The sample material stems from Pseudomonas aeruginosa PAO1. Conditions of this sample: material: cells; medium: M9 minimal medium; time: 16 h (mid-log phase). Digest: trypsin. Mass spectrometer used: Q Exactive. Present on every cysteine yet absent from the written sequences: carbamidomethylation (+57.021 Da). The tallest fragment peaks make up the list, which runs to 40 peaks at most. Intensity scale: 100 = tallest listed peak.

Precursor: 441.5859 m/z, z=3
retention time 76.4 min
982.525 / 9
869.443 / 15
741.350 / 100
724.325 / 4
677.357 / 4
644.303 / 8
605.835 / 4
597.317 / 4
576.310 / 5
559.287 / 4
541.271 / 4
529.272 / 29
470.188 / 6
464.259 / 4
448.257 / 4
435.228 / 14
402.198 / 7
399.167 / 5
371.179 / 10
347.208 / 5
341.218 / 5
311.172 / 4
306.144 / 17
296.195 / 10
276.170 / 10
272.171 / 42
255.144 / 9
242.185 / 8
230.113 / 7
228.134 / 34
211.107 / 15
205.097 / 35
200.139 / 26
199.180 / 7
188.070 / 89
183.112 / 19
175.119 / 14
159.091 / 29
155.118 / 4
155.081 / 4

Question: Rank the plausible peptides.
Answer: LNILKPDQEPR, 0.99

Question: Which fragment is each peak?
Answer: y1 (175.119); a2 (200.139); b2-NH3 (211.107); b2 (228.134); int LK (242.185); y2-NH3 (255.144); y2 (272.171); b3 (341.218); y6 2+ (371.179); y7 2+ (435.228); int PDQE (470.188); y4 (529.272); y5 (644.303); y6-NH3 (724.325); y6 (741.350); y7 (869.443); y8 (982.525)

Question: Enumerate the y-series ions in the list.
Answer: y1, y2, y4, y5, y6, y7 and y8.